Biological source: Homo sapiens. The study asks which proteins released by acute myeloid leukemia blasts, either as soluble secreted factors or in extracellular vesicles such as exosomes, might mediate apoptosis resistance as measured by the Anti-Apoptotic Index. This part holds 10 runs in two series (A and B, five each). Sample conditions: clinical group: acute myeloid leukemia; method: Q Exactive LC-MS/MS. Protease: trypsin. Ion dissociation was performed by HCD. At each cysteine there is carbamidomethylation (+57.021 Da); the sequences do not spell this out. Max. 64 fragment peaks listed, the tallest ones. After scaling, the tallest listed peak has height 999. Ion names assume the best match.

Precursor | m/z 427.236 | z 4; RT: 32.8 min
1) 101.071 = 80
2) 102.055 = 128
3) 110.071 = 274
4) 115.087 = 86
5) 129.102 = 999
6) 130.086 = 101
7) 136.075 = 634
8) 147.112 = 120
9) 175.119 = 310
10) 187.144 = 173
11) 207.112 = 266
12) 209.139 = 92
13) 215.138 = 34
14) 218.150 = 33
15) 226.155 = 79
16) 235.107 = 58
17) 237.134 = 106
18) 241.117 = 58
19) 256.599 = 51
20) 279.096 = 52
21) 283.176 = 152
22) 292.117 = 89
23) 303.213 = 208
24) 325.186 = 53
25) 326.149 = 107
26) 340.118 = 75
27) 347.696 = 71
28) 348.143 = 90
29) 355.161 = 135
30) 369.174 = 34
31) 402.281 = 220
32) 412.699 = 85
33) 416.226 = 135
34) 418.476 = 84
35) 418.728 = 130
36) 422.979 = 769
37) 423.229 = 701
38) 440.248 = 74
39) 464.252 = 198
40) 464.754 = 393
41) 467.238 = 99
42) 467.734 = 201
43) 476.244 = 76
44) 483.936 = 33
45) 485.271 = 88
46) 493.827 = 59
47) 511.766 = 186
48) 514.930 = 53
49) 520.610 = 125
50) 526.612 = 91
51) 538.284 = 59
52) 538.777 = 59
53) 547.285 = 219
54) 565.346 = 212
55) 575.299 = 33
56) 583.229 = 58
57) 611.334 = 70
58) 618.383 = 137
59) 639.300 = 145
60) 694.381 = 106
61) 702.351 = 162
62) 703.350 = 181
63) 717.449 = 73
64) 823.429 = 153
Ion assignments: y1 175.119, y2 303.213, y3 402.281, y4 565.346, y4^2 283.176, y5 694.381, y5^2 347.696, y6 823.429, y7^2 476.244, y8^2 511.766, y9^2 547.285, y10^2 611.334, y13^3 526.612, b4 485.271, y7-H2O^2 467.238, y7-NH3^2 467.734, y9-H2O^2 538.284, b2-NH3 241.117, b3-NH3 355.161, prec-NH3^4 422.979, imm(Q) 101.071, imm(E) 102.055, imm(Y) 136.075, prec-NH3^4 M+1 423.229
Shortlist:
- KENLKAAQEEYVKR - near certain
Mods: none | Calculated monoisotopic mass: 1704.9159 Da | Intensity explained: 49% | Cleavages seen: 11 of 13 | From protein: Fructose-bisphosphate aldolase A (ALDOA, P04075) | Protein's organism: Homo sapiens | Residues whose order the peaks leave open: E2-L4